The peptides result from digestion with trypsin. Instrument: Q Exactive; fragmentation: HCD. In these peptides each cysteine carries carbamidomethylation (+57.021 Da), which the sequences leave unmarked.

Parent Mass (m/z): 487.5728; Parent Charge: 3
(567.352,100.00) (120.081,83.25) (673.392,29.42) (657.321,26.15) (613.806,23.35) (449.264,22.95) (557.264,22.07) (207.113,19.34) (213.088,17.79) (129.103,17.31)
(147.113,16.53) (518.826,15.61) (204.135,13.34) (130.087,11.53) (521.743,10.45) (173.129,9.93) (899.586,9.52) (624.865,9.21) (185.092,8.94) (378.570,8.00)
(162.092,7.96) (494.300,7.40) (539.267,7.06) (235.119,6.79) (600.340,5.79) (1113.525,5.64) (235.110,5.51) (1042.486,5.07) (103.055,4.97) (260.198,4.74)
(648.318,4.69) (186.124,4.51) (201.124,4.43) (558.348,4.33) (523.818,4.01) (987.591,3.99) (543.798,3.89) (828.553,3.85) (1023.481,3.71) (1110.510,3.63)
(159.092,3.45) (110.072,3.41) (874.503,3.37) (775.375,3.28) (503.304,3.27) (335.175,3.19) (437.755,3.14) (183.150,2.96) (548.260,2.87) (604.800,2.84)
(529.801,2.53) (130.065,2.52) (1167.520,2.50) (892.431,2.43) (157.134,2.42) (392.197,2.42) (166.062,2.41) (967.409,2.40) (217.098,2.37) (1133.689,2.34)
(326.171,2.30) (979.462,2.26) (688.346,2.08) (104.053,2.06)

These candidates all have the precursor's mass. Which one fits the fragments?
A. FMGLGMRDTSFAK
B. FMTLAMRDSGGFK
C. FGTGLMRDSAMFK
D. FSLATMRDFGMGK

Option D. Number of matched b and y ions: 2 for A, 4 for B, 3 for C and 12 for D.

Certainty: 99%
Marked peaks:
120.081  immonium F
657.321  y(12) 2+
613.806  y(11) 2+
557.264  y(10) 2+
207.113  a(2)
129.103  y(1)-H2O
147.113  y(1)
204.135  y(2)
130.087  y(1)-NH3
521.743  y(9) 2+
173.129  internal SL-CO
539.267  y(5)
1113.525  y(10)
235.110  b(2)
1042.486  y(9)
648.318  y(12)-H2O 2+
186.124  y(2)-H2O
201.124  internal SL
335.175  y(3)
548.260  y(10)-H2O 2+
604.800  y(11)-H2O 2+
392.197  y(4)
217.098  b(2)-H2O
104.053  immonium M